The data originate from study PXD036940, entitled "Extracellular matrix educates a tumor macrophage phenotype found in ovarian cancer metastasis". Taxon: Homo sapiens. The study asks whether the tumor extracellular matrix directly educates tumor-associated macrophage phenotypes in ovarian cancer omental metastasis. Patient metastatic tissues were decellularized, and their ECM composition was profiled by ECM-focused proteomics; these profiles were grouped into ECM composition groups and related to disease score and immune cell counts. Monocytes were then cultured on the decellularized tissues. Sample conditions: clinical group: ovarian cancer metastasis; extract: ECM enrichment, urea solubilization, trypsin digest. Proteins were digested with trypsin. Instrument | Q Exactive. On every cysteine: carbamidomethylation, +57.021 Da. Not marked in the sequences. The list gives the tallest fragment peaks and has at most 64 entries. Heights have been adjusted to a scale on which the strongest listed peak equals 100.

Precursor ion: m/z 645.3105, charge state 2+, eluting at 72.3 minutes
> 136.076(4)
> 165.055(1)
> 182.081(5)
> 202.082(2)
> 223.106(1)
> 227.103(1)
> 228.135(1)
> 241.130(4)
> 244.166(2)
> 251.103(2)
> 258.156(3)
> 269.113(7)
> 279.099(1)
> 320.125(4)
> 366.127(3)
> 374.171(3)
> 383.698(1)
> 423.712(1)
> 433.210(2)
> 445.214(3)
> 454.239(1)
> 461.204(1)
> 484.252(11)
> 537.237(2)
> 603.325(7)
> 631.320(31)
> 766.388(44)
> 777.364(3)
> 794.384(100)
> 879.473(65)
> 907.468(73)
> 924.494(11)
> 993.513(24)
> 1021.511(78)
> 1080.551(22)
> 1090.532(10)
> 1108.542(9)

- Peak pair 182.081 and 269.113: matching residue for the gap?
  Gap 87.032: serine (S), residue mass 87.032.

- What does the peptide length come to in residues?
  10 residues.

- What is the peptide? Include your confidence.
  TRPEFYLNSY
Reliability: near certain, 99%
Competing matches: none close

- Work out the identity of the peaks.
  136.076: immonium Y; 182.081: y(1); 202.082: internal-NS; 227.103: internal-PE; 228.135: internal-LN; 241.130: b(2)-NH3; 251.103: y(2)-H2O; 258.156: b(2); 269.113: y(2); 366.127: y(3)-NH3; 374.171: internal-PEF; 454.239: b(7)++; 484.252: b(4); 537.237: internal-PEFY; 603.325: a(5); 631.320: b(5); 766.388: a(6); 777.364: b(6)-NH3; 794.384: b(6); 879.473: a(7); 907.468: b(7); 993.513: a(8); 1021.511: b(8); 1080.551: a(9); 1090.532: b(9)-H2O; 1108.542: b(9)

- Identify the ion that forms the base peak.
  The ion b(6) gives the peak at m/z 794.384; it corresponds to the first 6 residues (TRPEFY), charge 1+.